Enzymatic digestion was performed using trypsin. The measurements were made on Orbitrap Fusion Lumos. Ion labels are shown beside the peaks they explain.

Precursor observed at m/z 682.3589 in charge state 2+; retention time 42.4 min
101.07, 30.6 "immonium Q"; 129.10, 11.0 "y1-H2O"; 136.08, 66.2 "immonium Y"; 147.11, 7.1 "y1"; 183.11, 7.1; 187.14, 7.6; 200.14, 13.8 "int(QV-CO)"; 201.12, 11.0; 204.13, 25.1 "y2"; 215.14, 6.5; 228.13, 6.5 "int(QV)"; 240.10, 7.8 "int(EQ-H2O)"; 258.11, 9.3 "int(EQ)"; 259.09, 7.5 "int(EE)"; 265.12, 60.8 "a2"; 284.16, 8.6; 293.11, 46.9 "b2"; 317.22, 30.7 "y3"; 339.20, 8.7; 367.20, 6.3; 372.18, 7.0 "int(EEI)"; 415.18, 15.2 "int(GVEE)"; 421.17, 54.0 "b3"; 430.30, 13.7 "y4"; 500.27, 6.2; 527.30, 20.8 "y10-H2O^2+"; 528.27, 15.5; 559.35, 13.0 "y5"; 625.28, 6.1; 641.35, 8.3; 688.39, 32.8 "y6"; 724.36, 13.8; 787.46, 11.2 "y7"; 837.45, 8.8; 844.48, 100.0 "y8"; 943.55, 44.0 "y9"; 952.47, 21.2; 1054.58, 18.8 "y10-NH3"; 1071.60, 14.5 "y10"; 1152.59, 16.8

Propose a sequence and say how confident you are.
- YEQVGVEEILGK, probability 99%

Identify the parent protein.
Phage tail protein (CTM59_10840, A0A2M8TIH2), residues 284 to 295 (other genes whose proteins hold it: 13).

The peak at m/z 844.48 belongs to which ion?
The peak at m/z 844.48 comes from y8, that is, the last 8 residues (GVEEILGK), charge 1+.

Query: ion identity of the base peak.
The identity of the m/z 844.48 peak is y8: the last 8 residues (GVEEILGK), charge 1+.

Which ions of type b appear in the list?
b2 and b3.